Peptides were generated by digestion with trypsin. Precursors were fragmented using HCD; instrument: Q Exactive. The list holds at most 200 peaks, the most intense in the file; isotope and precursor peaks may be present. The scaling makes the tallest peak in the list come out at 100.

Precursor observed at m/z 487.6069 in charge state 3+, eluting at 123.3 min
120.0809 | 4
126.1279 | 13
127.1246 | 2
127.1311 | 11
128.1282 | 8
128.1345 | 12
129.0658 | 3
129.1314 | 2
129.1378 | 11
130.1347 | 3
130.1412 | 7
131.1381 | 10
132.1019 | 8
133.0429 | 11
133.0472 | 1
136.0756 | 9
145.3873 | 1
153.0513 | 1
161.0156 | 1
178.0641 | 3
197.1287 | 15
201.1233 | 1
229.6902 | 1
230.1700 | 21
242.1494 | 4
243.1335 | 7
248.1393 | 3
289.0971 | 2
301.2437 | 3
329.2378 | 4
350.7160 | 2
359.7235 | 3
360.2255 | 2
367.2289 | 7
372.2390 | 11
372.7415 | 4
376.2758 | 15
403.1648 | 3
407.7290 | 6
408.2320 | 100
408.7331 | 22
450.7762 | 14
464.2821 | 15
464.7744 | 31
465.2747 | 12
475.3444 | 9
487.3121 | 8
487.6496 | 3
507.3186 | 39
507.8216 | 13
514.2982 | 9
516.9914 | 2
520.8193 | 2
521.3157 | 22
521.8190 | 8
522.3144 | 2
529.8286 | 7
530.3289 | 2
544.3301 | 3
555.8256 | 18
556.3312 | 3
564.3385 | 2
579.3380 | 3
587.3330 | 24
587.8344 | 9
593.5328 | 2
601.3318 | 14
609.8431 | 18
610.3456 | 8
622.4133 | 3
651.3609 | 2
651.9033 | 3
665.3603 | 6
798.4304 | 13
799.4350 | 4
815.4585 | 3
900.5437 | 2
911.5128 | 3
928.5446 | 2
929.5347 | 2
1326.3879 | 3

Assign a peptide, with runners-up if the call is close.
(+229.16)-VTNRDIIC(+57.02)QI (99%)

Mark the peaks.
132.10 y1; 329.24 b1; 544.33 b3; 350.72 b4²⁺; 815.46 b5; 408.23 b5²⁺; 928.54 b6; 464.77 b6²⁺; 521.32 b7²⁺; 601.33 b8²⁺; 665.36 b9²⁺; 242.15 y2-H2O; 243.13 y2-NH3; 403.16 y3-NH3; 798.43 b5-NH3; 911.51 b6-NH3; 301.24 a1; 900.54 a6; 289.10 internal C(+57.02)Q; 133.04 C(cam) immonium; 230.17 tag ion; 126.13 tag reporter; 127.12 tag reporter; 127.13 tag reporter; 128.13 tag reporter; 128.13 tag reporter; 129.13 tag reporter; 129.14 tag reporter; 130.13 tag reporter; 130.14 tag reporter; 131.14 tag reporter; 408.73 b5²⁺ isotope; 465.27 b6²⁺ isotope; 521.82 b7²⁺ isotope; 799.44 b5-NH3 isotope